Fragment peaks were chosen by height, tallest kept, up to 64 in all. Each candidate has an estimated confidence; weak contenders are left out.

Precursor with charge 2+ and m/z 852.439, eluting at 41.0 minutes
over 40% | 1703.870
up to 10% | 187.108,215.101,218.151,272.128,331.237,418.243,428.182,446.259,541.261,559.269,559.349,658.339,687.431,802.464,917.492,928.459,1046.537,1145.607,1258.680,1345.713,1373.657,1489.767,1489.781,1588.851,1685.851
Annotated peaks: y2 +AK at 218.151; y3 +L at 331.237; y4 +D at 446.259; y5 +I at 559.349; y6 +K at 687.431; y7 +D at 802.464; y8 +D at 917.492; y9 +E at 1046.537; y10 +V at 1145.607; y11 +L at 1258.680; y12 +S at 1345.713; y14 +GS at 1489.781; y15 +V at 1588.851; b2 +DV at 215.101; b3 +G at 272.128; b6 +SSL at 559.269; b7 +V at 658.339; b13 at 1373.657; b5-18 at 428.182; b6-18 at 541.261; a2 at 187.108; precursor at 1703.870
Suggested sequence: DVGSSLVEDDKIDLAK (firm)
Modifications: none; Monoisotopic mass: 1702.8625 Da; Matched intensity: 96%; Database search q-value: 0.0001

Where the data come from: Experimental condition: organism: Physcomitrella patens. The protease here was trypsin. The mass spectrometer was TripleTOF 5600.